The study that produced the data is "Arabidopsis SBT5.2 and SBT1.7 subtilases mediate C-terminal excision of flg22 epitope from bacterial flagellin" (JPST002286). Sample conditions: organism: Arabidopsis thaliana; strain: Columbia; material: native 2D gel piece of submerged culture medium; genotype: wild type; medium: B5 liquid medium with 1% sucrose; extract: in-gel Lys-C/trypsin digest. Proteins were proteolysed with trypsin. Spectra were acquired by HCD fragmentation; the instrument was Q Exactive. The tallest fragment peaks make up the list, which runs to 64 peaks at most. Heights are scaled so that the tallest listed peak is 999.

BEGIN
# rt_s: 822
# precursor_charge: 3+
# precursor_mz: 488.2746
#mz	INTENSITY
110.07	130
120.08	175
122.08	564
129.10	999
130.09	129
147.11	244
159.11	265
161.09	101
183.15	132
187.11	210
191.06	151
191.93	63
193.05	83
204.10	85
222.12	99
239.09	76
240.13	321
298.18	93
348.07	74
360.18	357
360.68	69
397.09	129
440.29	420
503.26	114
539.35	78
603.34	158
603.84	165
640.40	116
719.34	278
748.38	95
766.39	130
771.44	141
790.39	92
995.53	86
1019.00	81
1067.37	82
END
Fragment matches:
mz,ion
110.07,H immonium
129.10,y1-H2O
130.09,y1-NH3
147.11,y1
240.13,b2-H2O
298.18,internal-PIS
440.29,y4
503.26,b9-H2O++
539.35,y5
603.34,y11++
603.84,y11++ M+1
640.40,y6
771.44,y7
995.53,y9
Sequences that fit:
1. EKPISHMTVPPVK (confidence 99%)
Calculated mass: 1461.8014 Da; Error: +0.4 ppm; Matched intensity: 49%; Bond coverage: 7 of 12; From protein: Blue copper protein (BCB, Q07488); Measured neutral mass: 1461.802 Da; Stretches of unproven order: E1-K2, P3-I4, S5-H6, P10-V12